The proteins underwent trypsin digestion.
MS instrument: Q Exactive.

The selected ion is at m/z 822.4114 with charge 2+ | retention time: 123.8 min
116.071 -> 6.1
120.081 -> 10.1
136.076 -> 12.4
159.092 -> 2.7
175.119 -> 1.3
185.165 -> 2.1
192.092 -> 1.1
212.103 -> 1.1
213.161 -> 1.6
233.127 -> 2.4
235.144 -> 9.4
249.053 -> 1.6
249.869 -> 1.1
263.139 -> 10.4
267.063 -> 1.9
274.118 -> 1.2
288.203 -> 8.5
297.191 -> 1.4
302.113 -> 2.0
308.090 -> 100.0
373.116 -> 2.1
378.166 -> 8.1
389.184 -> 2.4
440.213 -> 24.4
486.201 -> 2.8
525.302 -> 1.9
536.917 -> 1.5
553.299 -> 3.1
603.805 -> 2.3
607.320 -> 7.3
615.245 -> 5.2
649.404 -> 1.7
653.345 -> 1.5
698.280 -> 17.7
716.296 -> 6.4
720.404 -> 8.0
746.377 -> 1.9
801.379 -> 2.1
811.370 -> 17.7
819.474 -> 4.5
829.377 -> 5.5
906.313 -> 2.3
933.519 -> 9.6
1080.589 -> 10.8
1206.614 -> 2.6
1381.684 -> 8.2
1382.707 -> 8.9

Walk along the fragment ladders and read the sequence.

Neutral mass 1642.808 Da (precursor m/z 822.4114, 2+).

From a start of water plus a proton (19.018), the y ions read from the C-terminal end:
y1 175.119: +156.101 = R
y2 288.203: +113.084 = L/I
y? 607.320: +319.117 = an unread stretch
y? 720.404: +113.084 = L/I
y? 819.474: +99.070 = V
y? 933.519: +114.045 = N
y? 1080.589: +147.070 = F
y? 1381.684: +301.095 = a mass that would fit D + W
What is left from the last y ion to MH+: 262.13 = a mass that would fit V + Y

b series, N-terminal residue first, counted from a proton (1.007):
b2 263.139: +262.132 = a mass that would fit V + Y
b3 378.166: +115.027 = D

From b 378.166, y 1080.589 and the neutral mass: 186.07 = W

These steps get as far as <gap 262.132>DWFNVL<gap 319.117>LR, leaving the gaps open. Read L as L or I.

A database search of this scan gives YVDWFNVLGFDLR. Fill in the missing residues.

262.132 Da is YV, whose residues add up to 262.132.
319.117 Da is GFD, whose residues add up to 319.117.
Its calculated mass is 1642.814 Da, and the precursor gives 1642.808.

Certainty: highly likely
Fragment ions: 120.081 [imm(F)], 136.076 [imm(Y)], 159.092 [imm(W)], 175.119 [y1], 235.144 [a2], 263.139 [b2], 288.203 [y2], 378.166 [b3], 607.320 [y5], 720.404 [y6], 819.474 [y7], 933.519 [y8], 1080.589 [y9], 1381.684 [y11]